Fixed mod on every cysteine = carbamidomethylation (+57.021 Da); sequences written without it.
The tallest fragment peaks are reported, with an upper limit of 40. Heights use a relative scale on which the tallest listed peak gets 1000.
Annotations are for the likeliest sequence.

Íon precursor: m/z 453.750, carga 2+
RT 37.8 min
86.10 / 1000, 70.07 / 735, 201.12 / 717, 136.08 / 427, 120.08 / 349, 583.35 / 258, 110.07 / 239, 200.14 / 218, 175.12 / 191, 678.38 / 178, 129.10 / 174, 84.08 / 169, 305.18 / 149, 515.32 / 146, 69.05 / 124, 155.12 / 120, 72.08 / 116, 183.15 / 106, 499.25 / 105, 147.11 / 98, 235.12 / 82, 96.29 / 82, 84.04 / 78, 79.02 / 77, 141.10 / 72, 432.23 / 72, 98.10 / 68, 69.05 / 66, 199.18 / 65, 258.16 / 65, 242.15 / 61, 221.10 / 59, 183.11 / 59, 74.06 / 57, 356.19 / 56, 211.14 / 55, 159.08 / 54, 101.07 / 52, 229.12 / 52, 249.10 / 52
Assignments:
- y1 +K, 147.11
- y3 +SA, 305.18
- y5 +PI, 515.32
- y5^2+, 258.16
- y6 +Y, 678.38
- b2 +DI, 229.12
- y1-H2O, 129.10
- y2-H2O, 200.14
- a2, 201.12
- int(SA), 159.08
- int(PI-CO), 183.15
- int(PI), 211.14
- imm. P, 70.07
- imm. K-NH3, 84.08
- imm. L/I, 86.10
- imm. Y, 136.08
Likeliest peptide: DIYPISAK
Certainty: 0.99
Modifications: none
Formula: C42H67N9O13
Theoretical neutral mass: 905.4858 Da
Bonds covered: 4 of 7
Protein match: LPS-assembly lipoprotein LptE (lptE, P0ADC1)
Organism: Escherichia coli
Precursor neutral mass: 905.485 Da

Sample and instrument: Species sampled: Escherichia coli. Proteins were subjected to digestion with trypsin. Fragmentation: HCD; instrument: Q Exactive.